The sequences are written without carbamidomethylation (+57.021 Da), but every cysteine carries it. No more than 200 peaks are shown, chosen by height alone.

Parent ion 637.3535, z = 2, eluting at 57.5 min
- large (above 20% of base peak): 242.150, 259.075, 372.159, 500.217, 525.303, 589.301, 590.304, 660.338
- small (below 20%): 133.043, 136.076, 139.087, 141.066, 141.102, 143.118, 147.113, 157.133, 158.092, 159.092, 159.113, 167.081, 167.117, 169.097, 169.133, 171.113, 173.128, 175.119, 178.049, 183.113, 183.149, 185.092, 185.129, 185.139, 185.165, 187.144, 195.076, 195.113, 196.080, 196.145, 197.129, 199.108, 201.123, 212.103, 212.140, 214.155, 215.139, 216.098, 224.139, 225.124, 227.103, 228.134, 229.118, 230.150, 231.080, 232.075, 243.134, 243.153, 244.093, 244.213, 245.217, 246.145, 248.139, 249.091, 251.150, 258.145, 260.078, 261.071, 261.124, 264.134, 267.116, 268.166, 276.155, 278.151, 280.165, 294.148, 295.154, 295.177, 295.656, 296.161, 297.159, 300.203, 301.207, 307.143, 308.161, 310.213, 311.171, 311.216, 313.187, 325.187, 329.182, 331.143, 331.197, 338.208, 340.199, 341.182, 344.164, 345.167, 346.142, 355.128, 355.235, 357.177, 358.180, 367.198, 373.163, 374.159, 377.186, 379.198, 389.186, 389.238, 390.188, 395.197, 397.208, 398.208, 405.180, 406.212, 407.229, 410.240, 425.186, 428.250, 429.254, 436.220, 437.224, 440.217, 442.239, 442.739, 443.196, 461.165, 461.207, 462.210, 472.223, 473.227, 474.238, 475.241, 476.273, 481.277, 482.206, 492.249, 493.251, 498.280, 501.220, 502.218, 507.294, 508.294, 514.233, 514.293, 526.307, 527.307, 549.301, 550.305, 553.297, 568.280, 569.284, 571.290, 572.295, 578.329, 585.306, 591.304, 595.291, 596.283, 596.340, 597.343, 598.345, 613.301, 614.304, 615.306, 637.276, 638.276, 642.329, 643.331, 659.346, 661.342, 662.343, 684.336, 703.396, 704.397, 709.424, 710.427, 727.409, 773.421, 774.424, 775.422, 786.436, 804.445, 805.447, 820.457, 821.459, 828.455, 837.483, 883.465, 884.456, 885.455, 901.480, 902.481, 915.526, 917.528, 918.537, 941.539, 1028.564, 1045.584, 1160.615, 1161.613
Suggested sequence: LDQITNLSLEK - strong, 90%
Elemental formula: C55H96N14O20
Monoisotopic mass: 1272.6925 Da
Mass error: -0.1 ppm
Explained intensity: 7%
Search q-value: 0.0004
Protein match: Ras-GAP domain-containing protein (EHI_067870, C4LTY3)
Protein positions: 884-894
Residues whose order the peaks leave open: N6-L7
Fragment matches: y1 +K at 147.113, y2 +E at 276.155, y3 +L at 389.238, y4 +S at 476.273, y6 +NL at 703.396, y7 +T at 804.445, y8 +I at 917.528, y9 +Q at 1045.584, y10 +D at 1160.615, b2 +LD at 229.118, b3 +Q at 357.177, y2-H2O at 258.145, y7-H2O at 786.436, y9-NH3 at 1028.564, y9-H2O 2+ at 514.293, b5-H2O at 553.297, a2 at 201.123, a3 at 329.182, b3 13C at 358.180, y6 13C at 704.397, y7 13C at 805.447, y8 13C at 918.537, y10 13C at 1161.613

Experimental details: The sample comes from Entamoeba histolytica HM-1:IMSS. Experimental condition: strain: HM-1:IMSS; material: trophozoites; genotype: HA-EhRacM overexpression; treatment: DSP crosslinking; medium: BIS medium; extract: anti-HA co-immunoprecipitation eluate. Peptides were produced with trypsin as the protease. Mass spectrometer: Orbitrap Fusion Lumos.